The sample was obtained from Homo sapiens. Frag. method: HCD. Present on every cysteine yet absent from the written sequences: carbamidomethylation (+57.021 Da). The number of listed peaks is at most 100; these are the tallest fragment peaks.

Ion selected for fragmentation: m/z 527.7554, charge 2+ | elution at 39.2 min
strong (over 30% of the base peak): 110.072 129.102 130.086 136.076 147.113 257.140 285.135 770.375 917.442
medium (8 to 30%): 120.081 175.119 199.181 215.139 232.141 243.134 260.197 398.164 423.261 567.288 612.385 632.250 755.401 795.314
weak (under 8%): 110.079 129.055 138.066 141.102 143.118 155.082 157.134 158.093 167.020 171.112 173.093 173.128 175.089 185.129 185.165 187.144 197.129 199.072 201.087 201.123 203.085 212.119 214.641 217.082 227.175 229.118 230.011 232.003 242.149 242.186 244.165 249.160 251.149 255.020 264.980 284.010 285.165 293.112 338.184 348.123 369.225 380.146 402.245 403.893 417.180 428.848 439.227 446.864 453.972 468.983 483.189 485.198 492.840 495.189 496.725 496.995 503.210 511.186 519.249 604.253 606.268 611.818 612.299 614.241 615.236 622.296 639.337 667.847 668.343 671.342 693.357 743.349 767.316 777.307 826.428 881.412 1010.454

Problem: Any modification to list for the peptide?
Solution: No modification to report.

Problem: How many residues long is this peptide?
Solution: Number of residues: 8.

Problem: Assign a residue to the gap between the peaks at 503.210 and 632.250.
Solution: Between the peaks lies a gap of 129.040, matching glutamate (E), for which the residue mass is 129.043.

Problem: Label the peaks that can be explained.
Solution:
y1 147.113
y2 260.197
y3 423.261
y5 639.337
y6 770.375
y7 917.442
b2 285.135
b4 503.210
b5 632.250
b6 795.314
b6++ 398.164
y1-H2O 129.102
y1-NH3 130.086
y2-H2O 242.186
b4-H2O 485.198
b5-H2O 614.241
b6-H2O 777.307
a2 257.140
a5 604.253
a6 767.316
internal-SE-H2O 199.072
internal-SE 217.082
internal-EY 293.112
internal-MSE 348.123
internal-SEY 380.146
internal-FMSE 495.189
internal-MSEY 511.186
imm. H 110.072
imm. F 120.081
imm. Y 136.076

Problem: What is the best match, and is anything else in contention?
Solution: HFMSEYLK
Confidence: 99%

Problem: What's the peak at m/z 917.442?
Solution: m/z 917.442 is identified as y7, representing the last 7 residues (FMSEYLK), charge 1+.

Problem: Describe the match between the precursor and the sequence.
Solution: +0.8 ppm, based on a calculated m/z of 527.7550.

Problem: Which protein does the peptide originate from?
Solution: Mediator of RNA polymerase II transcription subunit 26 (MED26, O95402), residues 509 to 516.